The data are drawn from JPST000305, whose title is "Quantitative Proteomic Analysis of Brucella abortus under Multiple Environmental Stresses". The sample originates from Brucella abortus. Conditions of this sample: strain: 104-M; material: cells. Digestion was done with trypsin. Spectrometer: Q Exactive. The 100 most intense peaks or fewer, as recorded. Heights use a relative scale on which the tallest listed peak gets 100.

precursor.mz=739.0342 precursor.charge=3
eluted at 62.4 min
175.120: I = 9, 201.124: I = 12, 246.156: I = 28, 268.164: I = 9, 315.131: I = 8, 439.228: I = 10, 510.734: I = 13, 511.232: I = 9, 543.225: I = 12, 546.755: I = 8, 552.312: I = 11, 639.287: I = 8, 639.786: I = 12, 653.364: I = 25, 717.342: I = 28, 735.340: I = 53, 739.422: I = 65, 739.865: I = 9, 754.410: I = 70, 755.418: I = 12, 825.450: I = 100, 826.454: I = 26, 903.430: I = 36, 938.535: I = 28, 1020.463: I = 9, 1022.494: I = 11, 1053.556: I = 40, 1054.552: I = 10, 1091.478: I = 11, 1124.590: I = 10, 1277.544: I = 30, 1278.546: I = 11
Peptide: AN(deam)SGHPGLPMGAADIATTLYTR
Match probability: 0.90
Mods: deamidation on N2; Monoisotopic mass: 2214.0739 Da; Error: +3.1 ppm; Share of listed intensity explained: 77%; Protein: Transketolase (tkt, Q57BF3); Location: 25-46; Protein's organism: Brucella abortus
Marked peaks: 175.12 is y1; 268.16 is internal-PGL; 315.13 is internal-GAAD; 439.23 is y3; 510.73 is b11++; 511.23 is b11++ 13C; 543.23 is internal-PMGAAD; 552.31 is y4; 639.29 is b14++; 639.79 is b14++ 13C; 653.36 is y5; 717.34 is b8-H2O; 735.34 is b8; 754.41 is y6; 755.42 is y6 13C; 825.45 is y7; 826.45 is y7 13C; 938.54 is y8; 1020.46 is b11; 1053.56 is y9; 1054.55 is y9 13C; 1091.48 is b12; 1124.59 is y10; 1277.54 is b14; 1278.55 is b14 13C